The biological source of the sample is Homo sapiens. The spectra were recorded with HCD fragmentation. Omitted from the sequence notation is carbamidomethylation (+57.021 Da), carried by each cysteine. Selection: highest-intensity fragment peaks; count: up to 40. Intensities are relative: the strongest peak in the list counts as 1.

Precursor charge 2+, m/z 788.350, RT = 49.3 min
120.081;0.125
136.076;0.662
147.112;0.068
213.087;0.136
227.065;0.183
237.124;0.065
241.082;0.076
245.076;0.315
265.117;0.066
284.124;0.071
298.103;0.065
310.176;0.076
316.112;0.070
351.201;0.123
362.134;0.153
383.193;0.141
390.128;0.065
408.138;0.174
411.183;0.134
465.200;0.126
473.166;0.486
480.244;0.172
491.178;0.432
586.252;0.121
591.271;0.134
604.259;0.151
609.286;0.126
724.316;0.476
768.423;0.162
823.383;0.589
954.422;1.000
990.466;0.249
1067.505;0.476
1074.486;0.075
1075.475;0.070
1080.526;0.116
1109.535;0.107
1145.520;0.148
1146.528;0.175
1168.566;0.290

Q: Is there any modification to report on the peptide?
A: No, there is none to report.

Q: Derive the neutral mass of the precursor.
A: The neutral mass is 1574.685 Da, from (m/z − 1.00728) × 2.

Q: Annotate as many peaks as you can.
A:
y1+ +K	147.112
y3+ +GF	351.201
y4+ +E	480.244
y5+ +E	609.286
y6+ +D	724.316
y7+ +V	823.383
y8+ +M	954.422
y9+ +L	1067.505
y10+ +T	1168.566
b2+ +ED	245.076
b3+ +Y	408.138
y5-H2O+	591.271
b2-H2O+	227.065
b3-H2O+	390.128
b4-H2O+	491.178
b5-H2O+	604.259
YT-CO internal	237.124
YT internal	265.117
EEG-H2O internal	298.103
EEG internal	316.112
imm. F	120.081
imm. Y	136.076

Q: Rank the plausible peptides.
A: EDYTLMVDEEGFK (0.99)

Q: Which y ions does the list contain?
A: y1, y3, y4, y5, y6, y7, y8, y9 and y10.